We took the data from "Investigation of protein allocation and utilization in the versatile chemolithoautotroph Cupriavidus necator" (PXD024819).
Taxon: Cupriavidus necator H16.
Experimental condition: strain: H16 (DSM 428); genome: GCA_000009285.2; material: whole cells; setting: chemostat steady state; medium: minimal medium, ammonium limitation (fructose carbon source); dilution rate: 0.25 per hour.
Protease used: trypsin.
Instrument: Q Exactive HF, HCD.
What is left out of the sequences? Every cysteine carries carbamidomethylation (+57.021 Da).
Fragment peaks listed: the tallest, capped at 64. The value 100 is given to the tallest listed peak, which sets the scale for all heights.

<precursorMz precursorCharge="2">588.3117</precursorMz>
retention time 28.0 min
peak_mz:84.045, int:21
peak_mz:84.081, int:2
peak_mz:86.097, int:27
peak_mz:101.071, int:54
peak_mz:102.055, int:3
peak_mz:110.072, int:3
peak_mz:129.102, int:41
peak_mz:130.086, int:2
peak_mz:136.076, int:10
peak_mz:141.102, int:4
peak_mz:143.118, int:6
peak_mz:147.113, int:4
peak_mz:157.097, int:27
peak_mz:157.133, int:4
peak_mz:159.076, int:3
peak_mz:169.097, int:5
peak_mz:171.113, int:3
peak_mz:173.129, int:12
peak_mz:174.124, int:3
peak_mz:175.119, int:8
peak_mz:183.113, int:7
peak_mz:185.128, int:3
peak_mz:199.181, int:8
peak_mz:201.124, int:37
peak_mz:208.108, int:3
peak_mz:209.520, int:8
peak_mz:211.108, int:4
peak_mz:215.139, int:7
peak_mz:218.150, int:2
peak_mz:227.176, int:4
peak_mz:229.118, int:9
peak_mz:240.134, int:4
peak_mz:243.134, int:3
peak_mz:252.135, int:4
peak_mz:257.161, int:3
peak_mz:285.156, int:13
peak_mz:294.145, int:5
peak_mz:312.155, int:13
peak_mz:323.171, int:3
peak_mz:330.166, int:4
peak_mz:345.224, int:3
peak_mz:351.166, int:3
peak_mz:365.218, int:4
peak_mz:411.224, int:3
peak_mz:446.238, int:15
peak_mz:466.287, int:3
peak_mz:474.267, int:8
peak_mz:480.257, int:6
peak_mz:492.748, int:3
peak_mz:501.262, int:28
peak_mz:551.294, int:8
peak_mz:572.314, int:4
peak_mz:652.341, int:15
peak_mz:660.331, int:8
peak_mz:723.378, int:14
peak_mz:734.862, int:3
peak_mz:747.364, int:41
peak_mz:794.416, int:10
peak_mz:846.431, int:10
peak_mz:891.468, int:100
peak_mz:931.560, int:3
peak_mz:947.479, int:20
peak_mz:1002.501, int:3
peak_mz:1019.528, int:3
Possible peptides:
1) GVQPAATASFAR | very high, 99%
Modified residues: none; Bond coverage: 8 of 11; From protein: ABC transporter permease (H16_B0061, Q0K557); Taxon: Cupriavidus necator; Order taken from the database: G1-V2, S9-A11
Ions assigned:
84.045,immonium Q-NH3
101.071,immonium Q
129.102,a2
141.102,internal PA-CO
157.097,b2
159.076,internal AS
169.097,internal PA
175.119,y1
240.134,internal PAA
257.161,a3
285.156,b3
446.238,y9++
480.257,y4
501.262,y10-H2O++
551.294,y5
652.341,y6
723.378,y7
794.416,y8
891.468,y9
1002.501,y10-NH3
1019.528,y10